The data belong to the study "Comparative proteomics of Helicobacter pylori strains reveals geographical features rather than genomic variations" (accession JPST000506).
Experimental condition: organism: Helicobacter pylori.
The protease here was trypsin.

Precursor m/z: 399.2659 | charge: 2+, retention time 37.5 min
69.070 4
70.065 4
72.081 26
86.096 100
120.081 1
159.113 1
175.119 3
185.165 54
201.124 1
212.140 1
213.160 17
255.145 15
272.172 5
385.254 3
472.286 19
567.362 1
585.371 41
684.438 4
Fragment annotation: 175.119 = y1 +R; 272.172 = y2 +P; 385.254 = y3 +L; 472.286 = y4 +S; 585.371 = y5 +I; 684.438 = y6 +V; 213.160 = b2 +IV; 255.145 = y2-NH3; 567.362 = y5-H2O; 185.165 = a2; 201.124 = internal IS; 70.065 = P immonium; 72.081 = V immonium; 86.096 = L/I immonium
Plausible peptides:
1. IVISLPR - near certain
PTMs: none
Chemical formula: C37H68N10O9
Calculated mass: 796.5171 Da
Mass error: +0.2 ppm
Intensity explained: 97%
Source protein: Large ribosomal subunit protein uL5 (rplE, P56033)
Taxon: Helicobacter pylori
Observed mass: 796.517 Da
Specificity: one end was not made by the enzyme
Order not shown by the fragments: none